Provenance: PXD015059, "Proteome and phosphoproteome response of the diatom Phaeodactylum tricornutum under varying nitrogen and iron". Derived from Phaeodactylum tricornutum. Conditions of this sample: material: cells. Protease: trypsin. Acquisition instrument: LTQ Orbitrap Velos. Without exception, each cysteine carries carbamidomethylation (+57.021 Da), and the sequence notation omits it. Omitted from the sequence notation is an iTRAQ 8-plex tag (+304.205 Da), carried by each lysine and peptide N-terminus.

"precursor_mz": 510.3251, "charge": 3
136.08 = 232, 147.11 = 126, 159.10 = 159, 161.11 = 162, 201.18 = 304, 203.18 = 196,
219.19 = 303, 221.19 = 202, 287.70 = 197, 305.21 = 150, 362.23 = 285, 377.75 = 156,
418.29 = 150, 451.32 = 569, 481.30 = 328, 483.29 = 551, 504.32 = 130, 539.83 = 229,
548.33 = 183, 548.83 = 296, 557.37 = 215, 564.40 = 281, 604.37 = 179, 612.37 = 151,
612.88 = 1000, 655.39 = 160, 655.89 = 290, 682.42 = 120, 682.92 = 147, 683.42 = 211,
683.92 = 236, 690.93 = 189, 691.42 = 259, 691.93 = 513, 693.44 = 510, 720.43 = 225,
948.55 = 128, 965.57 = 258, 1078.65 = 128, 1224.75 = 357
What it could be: {"LRYVEIK": "70%", "LRYVELK": "30%"}
These differ only by I and L, which have the same mass.
Precursor neutral mass: 1527.953 Da
Labelled peaks (top candidate): 451.32 [y1], 483.29 [b5(2+)], 693.44 [y3], 564.40 [y2], 965.57 [b5], 136.08 [imm. Y], 539.83 [b6(2+)], 720.43 [b3-NH3], 557.37 [b2-NH3], 287.70 [b2(2+)], 305.21 [cleaved tag], 418.29 [b1], 504.32 [prec-H2O(3+)], 1078.65 [b6]